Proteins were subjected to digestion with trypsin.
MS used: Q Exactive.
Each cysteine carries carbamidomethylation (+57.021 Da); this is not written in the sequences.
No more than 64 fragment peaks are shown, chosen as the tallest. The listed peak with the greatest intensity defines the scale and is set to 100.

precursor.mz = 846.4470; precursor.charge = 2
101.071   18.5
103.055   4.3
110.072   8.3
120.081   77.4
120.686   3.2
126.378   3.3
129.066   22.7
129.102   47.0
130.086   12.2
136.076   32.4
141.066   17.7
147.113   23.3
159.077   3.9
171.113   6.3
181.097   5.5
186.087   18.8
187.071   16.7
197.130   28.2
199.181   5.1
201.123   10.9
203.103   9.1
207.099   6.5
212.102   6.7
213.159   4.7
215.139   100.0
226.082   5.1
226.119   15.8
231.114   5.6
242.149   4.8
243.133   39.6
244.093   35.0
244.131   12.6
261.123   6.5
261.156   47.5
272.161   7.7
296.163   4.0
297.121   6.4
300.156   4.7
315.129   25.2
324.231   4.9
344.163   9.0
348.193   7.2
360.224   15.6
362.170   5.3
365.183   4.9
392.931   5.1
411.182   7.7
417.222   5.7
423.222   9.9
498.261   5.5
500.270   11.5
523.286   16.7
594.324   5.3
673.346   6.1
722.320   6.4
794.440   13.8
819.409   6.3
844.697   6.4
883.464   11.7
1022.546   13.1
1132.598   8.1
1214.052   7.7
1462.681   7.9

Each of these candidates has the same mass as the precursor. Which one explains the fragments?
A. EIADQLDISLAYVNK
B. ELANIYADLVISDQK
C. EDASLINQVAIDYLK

Candidate A: EIADQLDISLAYVNK. Matched b and y fragment ions: 8 for A, 2 for B and 1 for C.

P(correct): 99%
Marked peaks: 147.11 -> y1; 261.16 -> y2; 360.22 -> y3; 523.29 -> y4; 594.32 -> y5; 794.44 -> y7; 1022.55 -> y9; 243.13 -> b2; 129.10 -> y1-H2O; 130.09 -> y1-NH3; 244.13 -> y2-NH3; 296.16 -> b3-H2O; 215.14 -> a2; 272.16 -> int(SLA); 300.16 -> int(IAD); 315.13 -> int(ADQ); 348.19 -> int(LAY); 101.07 -> imm. Q; 136.08 -> imm. Y